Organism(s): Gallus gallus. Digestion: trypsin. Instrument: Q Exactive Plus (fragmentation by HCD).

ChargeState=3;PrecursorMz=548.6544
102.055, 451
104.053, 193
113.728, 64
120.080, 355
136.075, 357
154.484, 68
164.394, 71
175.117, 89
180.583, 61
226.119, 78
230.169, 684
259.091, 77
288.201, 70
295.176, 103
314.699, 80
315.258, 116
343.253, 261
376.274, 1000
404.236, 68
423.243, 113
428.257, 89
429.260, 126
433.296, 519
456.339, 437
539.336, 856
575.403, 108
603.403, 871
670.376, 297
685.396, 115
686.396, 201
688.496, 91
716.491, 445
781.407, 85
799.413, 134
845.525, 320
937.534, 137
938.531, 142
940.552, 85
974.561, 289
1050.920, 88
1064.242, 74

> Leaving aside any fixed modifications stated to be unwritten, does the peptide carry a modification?
Yes. Present: a TMT 6/10/11-plex tag on the N-terminus and a TMT 6/10/11-plex tag on K9.

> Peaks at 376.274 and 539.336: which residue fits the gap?
Observed 163.062, residue mass 163.063, matched to tyrosine (Y).

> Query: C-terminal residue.
It is lysine (K).

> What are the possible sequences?
(+229.16)-ILFIEEMYK(+229.16)
Conf.: high
Next best: -

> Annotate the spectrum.
imm. E 102.055 | imm. M 104.053 | imm. F 120.080 | imm. Y 136.075 | cleaved tag 230.169 | internal-EE 259.091 | a1 315.258 | b1 343.253 | y1 376.274 | b2 456.339 | y2 539.336 | a3 575.403 | b3 603.403 | y3 670.376 | a4 688.496 | b4 716.491 | y4-H2O 781.407 | y4 799.413 | b5 845.525 | b6 974.561